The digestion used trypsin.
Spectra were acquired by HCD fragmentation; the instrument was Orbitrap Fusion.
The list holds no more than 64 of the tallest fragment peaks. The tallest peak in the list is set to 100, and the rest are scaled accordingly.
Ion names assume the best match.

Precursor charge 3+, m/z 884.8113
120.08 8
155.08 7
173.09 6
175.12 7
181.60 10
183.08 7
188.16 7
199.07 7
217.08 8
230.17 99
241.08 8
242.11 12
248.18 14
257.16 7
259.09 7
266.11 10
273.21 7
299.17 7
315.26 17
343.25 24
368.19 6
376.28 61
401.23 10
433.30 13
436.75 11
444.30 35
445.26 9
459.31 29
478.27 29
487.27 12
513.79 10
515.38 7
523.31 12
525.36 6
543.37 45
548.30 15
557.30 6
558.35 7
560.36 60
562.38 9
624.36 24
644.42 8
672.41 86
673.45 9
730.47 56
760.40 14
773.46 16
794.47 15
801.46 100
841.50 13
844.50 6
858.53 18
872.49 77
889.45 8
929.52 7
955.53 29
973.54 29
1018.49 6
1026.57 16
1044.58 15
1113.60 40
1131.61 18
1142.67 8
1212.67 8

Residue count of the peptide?
Peptide length = 22 residues.

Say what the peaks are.
ion	m/z
internal-AT-H2O	155.08
internal-AT	173.09
internal-SE-H2O	199.07
internal-SE	217.08
tag ion	230.17
internal-EE-H2O	241.08
internal-EE	259.09
internal-GLQ	299.17
a1	315.26
b1	343.25
y1	376.28
b2	444.30
y2-CH4SO	459.31
a3	515.38
y2	523.31
b3-H2O	525.36
b3	543.37
y3-CH4SO	560.36
y3	624.36
a4	644.42
b4	672.41
y4-CH4SO	673.45
y5-CH4SO	730.47
a5	773.46
y5	794.47
b5	801.46
a6	844.50
y6-CH4SO	858.53
b6	872.49
b7-H2O	955.53
b7	973.54
b8-H2O	1026.57
b8	1044.58
b9-H2O	1113.60
b9	1131.61
y10-CH4SO	1142.67
b10-H2O	1212.67

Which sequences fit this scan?
[TMT6plex]-LTVEEATASVSEGGGLQGITM[Oxidation]K[TMT6plex] [99%]

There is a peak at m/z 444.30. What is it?
Peak at m/z 444.30, assigned b2: the first 2 residues (LT), charge 1+.